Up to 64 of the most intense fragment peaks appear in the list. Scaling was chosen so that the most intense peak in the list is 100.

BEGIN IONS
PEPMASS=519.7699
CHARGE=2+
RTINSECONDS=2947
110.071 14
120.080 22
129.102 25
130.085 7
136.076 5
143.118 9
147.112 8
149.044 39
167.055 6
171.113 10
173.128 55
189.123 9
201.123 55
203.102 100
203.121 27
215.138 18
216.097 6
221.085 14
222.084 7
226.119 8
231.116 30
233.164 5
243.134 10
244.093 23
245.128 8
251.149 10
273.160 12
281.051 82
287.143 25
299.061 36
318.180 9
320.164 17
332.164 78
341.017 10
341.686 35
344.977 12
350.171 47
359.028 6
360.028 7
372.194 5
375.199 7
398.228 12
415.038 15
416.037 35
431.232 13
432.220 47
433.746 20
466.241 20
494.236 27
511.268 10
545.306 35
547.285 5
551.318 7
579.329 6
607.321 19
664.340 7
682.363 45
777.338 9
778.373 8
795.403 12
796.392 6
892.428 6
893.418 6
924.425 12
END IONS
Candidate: GDALHIGGGNK
Probability correct: 0.99
PTMs: none | Elemental formula: C43H71N15O15 | Precursor error: -0.2 ppm | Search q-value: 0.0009 | Source protein: Dehydrin HIRD11 (HIRD11, Q9SLJ2) | Position in protein: 9-19 | Organism: Arabidopsis thaliana | Peptide ends: one end was not made by the enzyme | Residues whose order the peaks leave open: G1-D2, G9-N10
Annotation: 110.071 [imm H]; 129.102 [y1-18]; 130.085 [y1-17]; 147.112 [y1]; 216.097 [a3]; 244.093 [b3]; 318.180 [y3]; 341.686 [y7^2]; 375.199 [y4]; 398.228 [y8^2]; 432.220 [y5]; 433.746 [y9^2]; 466.241 [a5]; 494.236 [b5]; 545.306 [y6]; 579.329 [a6]; 607.321 [b6]; 664.340 [b7]; 682.363 [y7]; 892.428 [b10]

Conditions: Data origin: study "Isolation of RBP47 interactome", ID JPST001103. This sample is of Arabidopsis thaliana origin. Sample conditions: material: leaf; extract: anti-GFP immunoprecipitate, on-bead tryptic digest. Proteins were cut into peptides with trypsin. Acquired on LTQ Orbitrap.